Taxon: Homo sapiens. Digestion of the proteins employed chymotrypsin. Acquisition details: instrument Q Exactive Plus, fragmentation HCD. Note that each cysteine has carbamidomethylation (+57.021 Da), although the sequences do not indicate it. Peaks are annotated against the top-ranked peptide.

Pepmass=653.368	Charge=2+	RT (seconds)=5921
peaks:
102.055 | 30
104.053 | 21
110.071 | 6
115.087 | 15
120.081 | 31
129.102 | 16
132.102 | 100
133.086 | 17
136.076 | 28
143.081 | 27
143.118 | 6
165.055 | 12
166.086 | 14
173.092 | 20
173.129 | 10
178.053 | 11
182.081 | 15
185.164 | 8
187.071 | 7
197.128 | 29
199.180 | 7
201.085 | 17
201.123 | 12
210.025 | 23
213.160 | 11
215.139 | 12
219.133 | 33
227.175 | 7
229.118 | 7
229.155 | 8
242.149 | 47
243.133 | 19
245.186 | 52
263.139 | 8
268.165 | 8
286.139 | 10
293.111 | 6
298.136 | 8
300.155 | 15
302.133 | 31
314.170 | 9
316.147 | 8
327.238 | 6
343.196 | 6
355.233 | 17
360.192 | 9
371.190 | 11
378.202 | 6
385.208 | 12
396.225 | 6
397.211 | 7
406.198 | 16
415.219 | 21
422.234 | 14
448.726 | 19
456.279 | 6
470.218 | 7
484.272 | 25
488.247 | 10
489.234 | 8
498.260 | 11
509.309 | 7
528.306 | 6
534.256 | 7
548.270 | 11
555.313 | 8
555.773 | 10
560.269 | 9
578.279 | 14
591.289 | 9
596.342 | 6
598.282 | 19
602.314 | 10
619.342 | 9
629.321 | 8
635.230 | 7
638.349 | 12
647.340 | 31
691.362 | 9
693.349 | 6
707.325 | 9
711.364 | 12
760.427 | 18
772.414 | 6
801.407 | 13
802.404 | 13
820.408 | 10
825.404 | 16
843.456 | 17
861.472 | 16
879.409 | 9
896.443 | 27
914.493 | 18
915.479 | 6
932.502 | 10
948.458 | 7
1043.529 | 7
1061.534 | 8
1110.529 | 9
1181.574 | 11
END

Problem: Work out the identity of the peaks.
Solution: {"132.102": "y1", "245.186": "y2", "143.081": "b2", "242.149": "b3", "355.233": "b4", "484.272": "b5", "647.340": "b6", "760.427": "b7", "861.472": "b8", "932.502": "b9", "227.175": "y2-18", "528.306": "y5-18", "629.321": "b6-18", "843.456": "b8-18", "914.493": "b9-18", "1043.529": "b10-18", "115.087": "a2", "327.238": "a4", "456.279": "a5", "619.342": "a6", "302.133": "internal-TAE", "314.170": "internal-AEI", "360.192": "internal-YLT-18", "378.202": "internal-YLT", "406.198": "internal-LEY", "415.219": "internal-LTAE", "102.055": "immonium E", "136.076": "immonium Y"}

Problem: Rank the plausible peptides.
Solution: AAVLEYLTAEIL
Reliability: very strong

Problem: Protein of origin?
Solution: Histone H2A type 1-A (H2AC1, Q96QV6), residues 53 to 64; number of other genes with the same peptide: 13.